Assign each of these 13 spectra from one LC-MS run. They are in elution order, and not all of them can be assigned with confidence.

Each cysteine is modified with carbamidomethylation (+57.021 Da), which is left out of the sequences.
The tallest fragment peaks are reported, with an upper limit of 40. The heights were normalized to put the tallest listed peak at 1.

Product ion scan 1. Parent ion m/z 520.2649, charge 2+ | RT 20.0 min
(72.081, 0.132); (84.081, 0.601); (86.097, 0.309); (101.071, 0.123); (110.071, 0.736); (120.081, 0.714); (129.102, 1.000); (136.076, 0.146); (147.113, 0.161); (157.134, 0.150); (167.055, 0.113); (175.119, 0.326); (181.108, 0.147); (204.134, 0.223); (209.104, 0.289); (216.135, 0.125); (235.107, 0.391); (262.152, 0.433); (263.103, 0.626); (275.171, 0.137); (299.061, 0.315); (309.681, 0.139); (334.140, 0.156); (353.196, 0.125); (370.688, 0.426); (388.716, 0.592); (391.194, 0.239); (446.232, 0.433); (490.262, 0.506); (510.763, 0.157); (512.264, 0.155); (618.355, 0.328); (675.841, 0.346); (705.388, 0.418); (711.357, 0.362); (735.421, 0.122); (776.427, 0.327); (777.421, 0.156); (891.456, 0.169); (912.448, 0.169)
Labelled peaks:
175.12: y1 +R
262.15: y2 +S
391.19: y3 +E
490.26: y4 +V
618.36: y5 +K
309.68: y5²⁺
705.39: y6 +S
353.20: y6²⁺
776.43: y7 +A
388.72: y7²⁺
891.46: y8 +D
446.23: y8²⁺
263.10: b2 +FD
334.14: b3 +A
235.11: a2
510.76: p-H2O²⁺
216.14: internal SK
72.08: immonium V
84.08: immonium K-NH3
120.08: immonium F
Potential peptides:
#1 FDASKVESR selected as M+1 (prob. 0.99)
Monoisotopic mass: 1037.5142 Da
Matched intensity: 55%
Cleavages seen: 8 of 8
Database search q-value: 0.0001
Measured neutral mass: 1038.515 Da (M+1 peak)

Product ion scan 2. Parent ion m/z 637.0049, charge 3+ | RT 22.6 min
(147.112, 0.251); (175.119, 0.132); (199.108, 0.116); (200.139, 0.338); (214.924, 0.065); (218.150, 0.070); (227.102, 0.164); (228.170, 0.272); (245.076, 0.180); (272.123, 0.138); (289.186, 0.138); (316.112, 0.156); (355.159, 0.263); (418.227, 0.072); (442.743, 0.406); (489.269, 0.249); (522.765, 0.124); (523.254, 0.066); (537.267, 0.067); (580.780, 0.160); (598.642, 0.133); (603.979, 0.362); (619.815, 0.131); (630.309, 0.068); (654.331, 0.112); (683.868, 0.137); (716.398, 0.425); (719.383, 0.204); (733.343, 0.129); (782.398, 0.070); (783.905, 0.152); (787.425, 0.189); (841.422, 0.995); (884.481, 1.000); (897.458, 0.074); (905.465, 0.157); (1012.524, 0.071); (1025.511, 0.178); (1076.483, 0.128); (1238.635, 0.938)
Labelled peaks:
147.11: y1 +K
218.15: y2 +A
289.19: y3 +A
418.23: y4 +E
489.27: y5 +A
716.40: y7 +NI
787.43: y8 +A
884.48: y9 +P
442.74: y9²⁺
1012.52: y10 +Q
1238.64: y12 +PE
619.82: y12²⁺
683.87: y13²⁺ +K
719.38: y14²⁺ +A
783.91: y15²⁺ +E
841.42: y16²⁺ +D
905.47: y17²⁺ +K
603.98: y17³⁺
228.17: b2 +VK
897.46: b8
1025.51: b9 +Q
654.33: b12²⁺ +PAN
200.14: y2-H2O
199.11: internal PE-CO
227.10: internal PE
245.08: internal DE
272.12: internal AEA
316.11: internal DEA
355.16: internal PEQ
Potential peptides:
#1 VKDEAKPEQPANIAEAAK (prob. 0.99)
Monoisotopic mass: 1907.9953 Da
Matched intensity: 87%
Cleavages seen: 16 of 17
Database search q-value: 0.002
Measured neutral mass: 1907.993 Da

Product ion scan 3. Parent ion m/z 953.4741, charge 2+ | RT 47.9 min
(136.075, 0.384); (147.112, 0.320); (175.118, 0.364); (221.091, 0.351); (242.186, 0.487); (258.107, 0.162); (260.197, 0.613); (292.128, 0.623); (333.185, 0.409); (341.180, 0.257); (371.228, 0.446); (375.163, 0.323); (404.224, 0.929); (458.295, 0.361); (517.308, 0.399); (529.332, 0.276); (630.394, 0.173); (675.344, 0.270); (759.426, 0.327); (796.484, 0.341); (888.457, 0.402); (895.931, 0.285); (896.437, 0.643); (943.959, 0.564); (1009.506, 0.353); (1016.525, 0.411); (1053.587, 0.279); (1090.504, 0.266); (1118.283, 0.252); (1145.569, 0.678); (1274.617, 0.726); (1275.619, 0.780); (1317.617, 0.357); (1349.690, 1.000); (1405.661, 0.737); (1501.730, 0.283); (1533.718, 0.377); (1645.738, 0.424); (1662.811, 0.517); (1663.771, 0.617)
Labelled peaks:
175.12: y1 +R
333.19: y3 +SA
404.22: y4 +A
517.31: y5 +I
630.39: y6 +L
759.43: y7 +E
1016.53: y9 +QE
1145.57: y10 +E
1274.62: y11 +E
1405.66: y12 +M
1533.72: y13 +Q
895.93: y15²⁺ +KE
242.19: b2 +LK
371.23: b3 +E
1645.74: y14-NH3
943.96: p-NH3²⁺
258.11: internal EQ
896.44: y15²⁺ 13C
1275.62: y11 13C
Potential peptides:
#1 LKEQMEEQEELIASAR selected as M+2 (prob. 0.99)
Monoisotopic mass: 1902.9357 Da
Matched intensity: 52%
Cleavages seen: 13 of 15
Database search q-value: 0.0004
Measured neutral mass: 1904.934 Da (M+2 peak)

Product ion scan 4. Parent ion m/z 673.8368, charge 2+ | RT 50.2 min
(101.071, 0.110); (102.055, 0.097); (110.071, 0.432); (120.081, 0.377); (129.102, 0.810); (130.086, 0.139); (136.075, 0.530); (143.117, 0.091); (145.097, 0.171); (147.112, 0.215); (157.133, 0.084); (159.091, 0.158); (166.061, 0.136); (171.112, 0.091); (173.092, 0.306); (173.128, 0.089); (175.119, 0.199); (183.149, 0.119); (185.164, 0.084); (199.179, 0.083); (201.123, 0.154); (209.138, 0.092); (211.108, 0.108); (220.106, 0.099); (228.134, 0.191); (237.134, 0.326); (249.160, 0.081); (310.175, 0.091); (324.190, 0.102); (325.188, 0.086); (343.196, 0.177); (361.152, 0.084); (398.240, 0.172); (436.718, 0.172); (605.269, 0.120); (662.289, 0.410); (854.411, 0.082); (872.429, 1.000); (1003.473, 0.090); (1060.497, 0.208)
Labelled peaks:
147.11: y1 +K
605.27: y5
662.29: y6 +G
872.43: y8 +PI
436.72: y8²⁺
1003.47: y9 +M
1060.50: y10 +G
173.09: b2 +TA
343.20: b4 +LG
129.10: y1-H2O
130.09: y1-NH3
854.41: y8-H2O
325.19: b4-H2O
145.10: a2
Potential peptides:
#1 TALGMPIGPSCNK selected as M+1 (prob. 0.99)
Monoisotopic mass: 1344.6530 Da
Matched intensity: 49%
Cleavages seen: 7 of 12
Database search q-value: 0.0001
Measured neutral mass: 1345.659 Da (M+1 peak)

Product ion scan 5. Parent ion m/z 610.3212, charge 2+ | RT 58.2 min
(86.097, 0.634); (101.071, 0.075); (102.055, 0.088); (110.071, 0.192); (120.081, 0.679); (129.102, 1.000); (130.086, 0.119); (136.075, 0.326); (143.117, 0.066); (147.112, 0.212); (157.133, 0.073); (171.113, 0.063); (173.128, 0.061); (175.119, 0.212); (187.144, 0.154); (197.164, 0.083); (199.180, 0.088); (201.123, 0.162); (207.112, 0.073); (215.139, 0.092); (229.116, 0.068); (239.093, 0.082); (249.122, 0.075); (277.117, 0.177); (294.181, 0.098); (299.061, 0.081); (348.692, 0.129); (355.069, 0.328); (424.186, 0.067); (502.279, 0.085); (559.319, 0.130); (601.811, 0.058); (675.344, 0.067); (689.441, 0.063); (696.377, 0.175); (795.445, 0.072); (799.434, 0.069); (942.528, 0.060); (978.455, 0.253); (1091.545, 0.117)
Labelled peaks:
175.12: y1 +R
559.32: y5
696.38: y6 +H
348.69: y6²⁺
795.45: y7 +V
277.12: b2 +FE
424.19: b3 +F
249.12: a2
86.10: immonium L/I
102.06: immonium E
110.07: immonium H
120.08: immonium F
Potential peptides:
#1 FEFVHGVLDR selected as M+1 (prob. 0.99)
Monoisotopic mass: 1217.6193 Da
Matched intensity: 39%
Cleavages seen: 5 of 9
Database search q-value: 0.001
Measured neutral mass: 1218.628 Da (M+1 peak)

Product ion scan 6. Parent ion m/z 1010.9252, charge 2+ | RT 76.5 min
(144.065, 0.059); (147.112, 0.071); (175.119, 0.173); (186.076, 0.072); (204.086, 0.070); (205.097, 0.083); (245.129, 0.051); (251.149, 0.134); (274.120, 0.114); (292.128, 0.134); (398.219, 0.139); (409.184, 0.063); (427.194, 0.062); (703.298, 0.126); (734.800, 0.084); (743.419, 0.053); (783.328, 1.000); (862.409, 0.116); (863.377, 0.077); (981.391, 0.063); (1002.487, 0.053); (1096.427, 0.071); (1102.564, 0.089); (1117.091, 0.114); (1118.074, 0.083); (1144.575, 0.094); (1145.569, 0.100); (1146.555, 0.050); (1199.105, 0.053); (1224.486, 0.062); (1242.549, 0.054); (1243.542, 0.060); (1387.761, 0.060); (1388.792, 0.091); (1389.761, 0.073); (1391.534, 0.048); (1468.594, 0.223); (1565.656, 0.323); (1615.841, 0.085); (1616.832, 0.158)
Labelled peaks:
175.12: y1 +R
703.30: y5
981.39: y7 +YD
1096.43: y8 +D
1224.49: y9 +Q
1468.59: y11 +PF
734.80: y11²⁺
1565.66: y12 +P
783.33: y12²⁺
205.10: b2 +FG
292.13: b3 +S
274.12: b3-H2O
245.13: internal PF
Potential peptides:
#1 FGSYPPFQDYDSYYDR selected as M+1 (prob. 0.99)
Monoisotopic mass: 2018.8323 Da
Matched intensity: 53%
Cleavages seen: 9 of 15
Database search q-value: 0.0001
Measured neutral mass: 2019.836 Da (M+1 peak)

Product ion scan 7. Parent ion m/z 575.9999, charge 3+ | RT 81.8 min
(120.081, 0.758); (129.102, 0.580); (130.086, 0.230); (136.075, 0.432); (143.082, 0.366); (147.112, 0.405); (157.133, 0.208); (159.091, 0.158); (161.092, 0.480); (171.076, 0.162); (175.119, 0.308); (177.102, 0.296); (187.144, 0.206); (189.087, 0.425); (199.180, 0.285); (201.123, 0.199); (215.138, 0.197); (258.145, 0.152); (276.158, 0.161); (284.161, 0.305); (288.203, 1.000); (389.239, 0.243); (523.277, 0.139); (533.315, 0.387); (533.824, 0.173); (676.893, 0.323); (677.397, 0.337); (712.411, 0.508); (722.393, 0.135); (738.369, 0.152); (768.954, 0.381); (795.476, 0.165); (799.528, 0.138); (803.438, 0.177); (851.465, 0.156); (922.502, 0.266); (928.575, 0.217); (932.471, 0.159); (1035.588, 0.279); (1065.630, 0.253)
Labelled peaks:
147.11: y1 +K
276.16: y2 +E
389.24: y3 +I
799.53: y7
928.58: y8 +E
1065.63: y9 +H
533.32: y9²⁺
676.89: y12²⁺ +SSI
712.41: y13²⁺ +A
768.95: y14²⁺ +L
189.09: b2 +ST
129.10: y1-H2O
130.09: y1-NH3
258.15: y2-H2O
171.08: b2-H2O
284.16: b3-H2O
161.09: a2
187.14: internal TL-CO
201.12: internal SI
215.14: internal TL
677.40: y12²⁺ 13C
Potential peptides:
#1 STLASSIHEIAIIIEK selected as M+1 (prob. 0.99)
Monoisotopic mass: 1723.9720 Da
Matched intensity: 53%
Cleavages seen: 9 of 15
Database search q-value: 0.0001
Measured neutral mass: 1724.978 Da (M+1 peak)

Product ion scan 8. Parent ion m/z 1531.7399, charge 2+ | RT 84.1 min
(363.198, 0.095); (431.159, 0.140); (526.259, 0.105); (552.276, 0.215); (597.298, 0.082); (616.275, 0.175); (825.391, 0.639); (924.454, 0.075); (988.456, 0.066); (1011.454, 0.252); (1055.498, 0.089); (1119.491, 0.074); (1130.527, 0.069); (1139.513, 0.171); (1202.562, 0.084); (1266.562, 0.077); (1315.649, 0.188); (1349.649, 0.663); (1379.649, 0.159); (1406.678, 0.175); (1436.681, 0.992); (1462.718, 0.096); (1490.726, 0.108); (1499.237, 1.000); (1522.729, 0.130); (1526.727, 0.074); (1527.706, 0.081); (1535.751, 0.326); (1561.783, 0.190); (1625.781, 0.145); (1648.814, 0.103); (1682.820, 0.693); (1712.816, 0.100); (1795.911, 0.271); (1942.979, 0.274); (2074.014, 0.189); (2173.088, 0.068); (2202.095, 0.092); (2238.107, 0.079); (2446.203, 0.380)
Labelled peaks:
363.20: y3 +TSR
526.26: y4 +Y
597.30: y5 +A
825.39: y7 +PM
1011.45: y9 +GE
1139.51: y10 +Q
1349.65: y12 +PI
1436.68: y13 +S
1535.75: y14 +V
1682.82: y15 +F
1795.91: y16 +I
1942.98: y17 +F
2074.01: y18 +M
2446.20: y21 +PFQ
616.28: b6
988.46: b9 +PFQ
1119.49: b10 +M
1266.56: b11 +F
1379.65: b12 +I
1526.73: b13 +F
1625.78: b14 +V
1712.82: b15 +S
552.28: b6-CH4SO
924.45: b9-CH4SO
1055.50: b10-CH4SO
1202.56: b11-CH4SO
1315.65: b12-CH4SO
1462.72: b13-CH4SO
1561.78: b14-CH4SO
1648.81: b15-CH4SO
2173.09: b20-CH4SO
1499.24: p-CH4SO²⁺
1522.73: p-NH3²⁺
431.16: internal PEGM(ox)
Potential peptides:
#1 GKPEGM(ox)PFQMFIFVSPIQGEPMAYTSR selected as M+1 (prob. 0.98)
Monoisotopic mass: 3060.4548 Da
Matched intensity: 93%
Cleavages seen: 14 of 26
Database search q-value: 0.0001
Measured neutral mass: 3061.465 Da (M+1 peak)

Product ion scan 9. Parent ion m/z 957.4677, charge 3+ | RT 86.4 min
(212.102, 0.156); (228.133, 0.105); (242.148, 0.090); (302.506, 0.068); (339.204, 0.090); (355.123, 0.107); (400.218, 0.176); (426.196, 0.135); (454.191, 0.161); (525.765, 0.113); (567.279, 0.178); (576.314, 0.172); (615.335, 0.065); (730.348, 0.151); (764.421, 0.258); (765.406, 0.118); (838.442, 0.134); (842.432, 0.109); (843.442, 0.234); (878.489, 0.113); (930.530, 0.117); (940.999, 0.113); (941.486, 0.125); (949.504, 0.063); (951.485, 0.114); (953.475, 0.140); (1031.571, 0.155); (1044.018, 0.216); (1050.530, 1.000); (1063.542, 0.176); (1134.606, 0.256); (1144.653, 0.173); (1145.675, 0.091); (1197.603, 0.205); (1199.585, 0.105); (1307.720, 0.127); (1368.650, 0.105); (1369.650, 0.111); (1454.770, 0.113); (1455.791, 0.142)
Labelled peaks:
576.31: y5
838.44: y7 +YV
953.48: y8 +D
1050.53: y9 +P
525.77: y9²⁺
1197.60: y10 +F
1368.65: y12 +GN
400.22: b4
949.50: b9
1369.65: y12 13C
Potential peptides:
#1 GDKVPNPIQFFEEGNFPDYVMQGIK selected as M+1 (prob. 0.85)
#2 other (prob. 0.15)
Monoisotopic mass: 2868.3793 Da
Matched intensity: 35%
Cleavages seen: 8 of 24
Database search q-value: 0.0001
Measured neutral mass: 2869.381 Da (M+1 peak)

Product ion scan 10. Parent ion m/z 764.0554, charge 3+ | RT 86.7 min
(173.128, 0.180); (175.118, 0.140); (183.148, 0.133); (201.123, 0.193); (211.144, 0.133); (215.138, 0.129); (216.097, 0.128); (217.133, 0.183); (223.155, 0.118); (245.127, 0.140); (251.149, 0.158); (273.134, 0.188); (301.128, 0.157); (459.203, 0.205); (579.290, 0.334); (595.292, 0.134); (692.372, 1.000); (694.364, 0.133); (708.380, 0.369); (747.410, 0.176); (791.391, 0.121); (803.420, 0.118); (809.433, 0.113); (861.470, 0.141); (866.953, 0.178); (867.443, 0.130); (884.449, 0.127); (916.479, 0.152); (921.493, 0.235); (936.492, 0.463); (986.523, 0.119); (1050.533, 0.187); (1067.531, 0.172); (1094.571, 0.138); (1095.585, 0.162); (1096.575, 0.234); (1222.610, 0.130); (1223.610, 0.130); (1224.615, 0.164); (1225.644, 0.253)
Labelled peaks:
595.29: y5
708.38: y6 +I
921.49: y8 +NV
1050.53: y9 +E
1222.61: y11 +TA
251.15: b2 +HI
579.29: b5 +AQE
692.37: b6 +L
936.49: b8 +PF
1067.53: b9 +M
791.39: b14²⁺
223.16: a2
183.15: internal LP-CO
211.14: internal LP
217.13: internal PF-CO
245.13: internal PF
1223.61: y11 13C
1224.62: y11 13C2
Potential peptides:
#1 HIAQELPFMTAENVIMAM(ox)VK selected as M+1 (prob. 0.55)
#2 HIAQELPFMTAENVIM(ox)AMVK selected as M+1 (prob. 0.35)
The fragments leave the site open.
Measured neutral mass: 2289.144 Da (M+1 peak)

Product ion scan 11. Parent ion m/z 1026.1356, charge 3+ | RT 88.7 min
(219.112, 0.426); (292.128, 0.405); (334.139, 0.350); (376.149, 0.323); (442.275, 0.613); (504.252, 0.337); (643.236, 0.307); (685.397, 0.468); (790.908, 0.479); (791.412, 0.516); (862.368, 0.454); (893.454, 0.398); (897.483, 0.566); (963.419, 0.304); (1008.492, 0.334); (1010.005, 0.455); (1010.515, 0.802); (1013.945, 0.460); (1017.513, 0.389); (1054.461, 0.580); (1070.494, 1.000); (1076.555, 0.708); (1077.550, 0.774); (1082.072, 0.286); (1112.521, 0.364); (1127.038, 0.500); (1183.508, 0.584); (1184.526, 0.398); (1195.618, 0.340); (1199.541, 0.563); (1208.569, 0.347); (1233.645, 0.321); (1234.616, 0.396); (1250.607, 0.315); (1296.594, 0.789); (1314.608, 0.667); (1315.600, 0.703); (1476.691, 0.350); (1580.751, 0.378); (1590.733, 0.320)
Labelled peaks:
504.25: y4
862.37: y7 +NED
1112.52: y9 +HL
1199.54: y10 +S
1590.73: y13 +DYL
1013.95: y16²⁺ +CYI
1070.49: y17²⁺ +L
1127.04: y18²⁺ +I
1208.57: y19²⁺ +Y
1314.61: y21²⁺ +PD
219.11: b2 +FA
334.14: b3 +D
643.24: b6-NH3
376.15: internal PDY
Potential peptides:
#1 FADNPDYILCYIDYLSHLNEDNNTR selected as M+1 (prob. 0.95)
Monoisotopic mass: 3074.3716 Da
Matched intensity: 34%
Cleavages seen: 12 of 24
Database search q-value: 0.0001
Measured neutral mass: 3075.385 Da (M+1 peak)

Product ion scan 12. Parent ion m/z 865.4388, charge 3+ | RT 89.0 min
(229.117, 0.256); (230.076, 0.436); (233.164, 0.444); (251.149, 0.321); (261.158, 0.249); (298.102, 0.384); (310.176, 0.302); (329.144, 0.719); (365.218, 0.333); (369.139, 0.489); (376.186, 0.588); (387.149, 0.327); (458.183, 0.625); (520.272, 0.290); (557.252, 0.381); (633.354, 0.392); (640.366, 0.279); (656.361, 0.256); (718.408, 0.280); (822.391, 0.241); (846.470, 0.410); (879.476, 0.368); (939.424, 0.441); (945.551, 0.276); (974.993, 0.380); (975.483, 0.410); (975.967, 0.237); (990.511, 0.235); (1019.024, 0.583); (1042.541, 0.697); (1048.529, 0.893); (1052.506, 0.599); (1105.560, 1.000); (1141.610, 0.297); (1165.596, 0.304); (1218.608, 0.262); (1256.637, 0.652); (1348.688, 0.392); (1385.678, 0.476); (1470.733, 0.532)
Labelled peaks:
310.18: y2 +YK
939.42: y7
1052.51: y8 +L
1165.60: y9 +L
1385.68: y11 +GY
1019.02: y18²⁺
230.08: b2 +ND
329.14: b3 +V
458.18: b4 +E
557.25: b5 +V
822.39: b8 +PPA
365.22: internal VPPA
Potential peptides:
#1 NDVEVPPAVSSLGYLLEEEELYK selected as M+1 (prob. 0.90)
Monoisotopic mass: 2592.2847 Da
Matched intensity: 32%
Cleavages seen: 10 of 22
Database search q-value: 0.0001
Measured neutral mass: 2593.295 Da (M+1 peak)

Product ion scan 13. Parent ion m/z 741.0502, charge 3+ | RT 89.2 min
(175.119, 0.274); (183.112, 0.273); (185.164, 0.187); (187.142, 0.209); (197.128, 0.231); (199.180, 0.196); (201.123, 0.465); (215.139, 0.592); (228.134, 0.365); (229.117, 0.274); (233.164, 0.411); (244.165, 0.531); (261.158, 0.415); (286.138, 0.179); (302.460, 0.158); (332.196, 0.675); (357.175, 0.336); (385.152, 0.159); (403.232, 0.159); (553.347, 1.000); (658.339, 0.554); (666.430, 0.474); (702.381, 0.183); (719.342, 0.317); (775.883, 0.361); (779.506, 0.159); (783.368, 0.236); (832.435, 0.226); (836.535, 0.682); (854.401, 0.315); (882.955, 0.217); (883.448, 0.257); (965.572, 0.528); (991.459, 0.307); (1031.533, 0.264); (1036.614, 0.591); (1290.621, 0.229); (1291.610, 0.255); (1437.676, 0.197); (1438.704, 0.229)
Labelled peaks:
783.37: y6
854.40: y7 +A
991.46: y8 +H
1290.62: y11 +ADL
1437.68: y12 +F
719.34: y12²⁺
775.88: y13²⁺ +L
832.44: y14²⁺ +I
882.96: y15²⁺ +T
228.13: b3 +AGV
357.18: b4 +E
286.14: internal GVE
332.20: internal LFA
883.45: y15²⁺ 13C
Potential peptides:
#1 AGVEVTILFADLHAYLDNMK selected as M+1 (prob. 0.99)
Monoisotopic mass: 2219.1296 Da
Matched intensity: 31%
Cleavages seen: 10 of 19
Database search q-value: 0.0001
Measured neutral mass: 2220.129 Da (M+1 peak)

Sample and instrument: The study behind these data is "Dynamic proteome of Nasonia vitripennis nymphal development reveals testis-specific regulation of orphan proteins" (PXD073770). The sample analysed here came from Nasonia vitripennis. Cleaved with trypsin. Spectra were acquired on Q Exactive HF.